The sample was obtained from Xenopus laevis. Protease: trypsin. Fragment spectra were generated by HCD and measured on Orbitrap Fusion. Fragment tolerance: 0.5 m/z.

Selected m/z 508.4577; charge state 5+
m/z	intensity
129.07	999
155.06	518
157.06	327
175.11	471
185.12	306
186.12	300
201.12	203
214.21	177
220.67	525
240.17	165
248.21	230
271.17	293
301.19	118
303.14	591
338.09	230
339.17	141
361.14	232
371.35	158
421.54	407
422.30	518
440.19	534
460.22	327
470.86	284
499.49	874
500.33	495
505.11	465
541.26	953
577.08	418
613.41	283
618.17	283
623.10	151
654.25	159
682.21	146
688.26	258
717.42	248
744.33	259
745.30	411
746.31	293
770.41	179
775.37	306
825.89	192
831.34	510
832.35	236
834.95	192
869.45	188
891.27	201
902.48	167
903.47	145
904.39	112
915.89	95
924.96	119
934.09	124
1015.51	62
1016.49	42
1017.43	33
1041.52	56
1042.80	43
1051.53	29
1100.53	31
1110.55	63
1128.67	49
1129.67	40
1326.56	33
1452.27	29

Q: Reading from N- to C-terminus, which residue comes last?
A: R, arginine.

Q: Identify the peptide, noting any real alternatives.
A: QAEQDGKLEEERLAAESITHGAR [99%]

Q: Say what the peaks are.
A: 541.26 y5 | 303.14 y3 | 440.19 y4 | 220.67 y4++ | 422.30 y4-H2O | 175.11 y1 | 505.11 p-H2O^5 | 157.06 y1-H2O | 271.17 y5++ | 891.27 y16++ or b16-NH3++ | 825.89 b15-H2O++ or y15-H2O++ | 834.95 y15++ or b15++ | 770.41 y14++ | 654.25 y6 | 371.35 y7++ | 934.09 b17-H2O++ | 301.19 a3 | 1110.55 b10-H2O | 1128.67 b10 | 1129.67 b10 isotope | 1100.53 a10

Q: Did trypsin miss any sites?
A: 2 left uncut: after K7 and R12.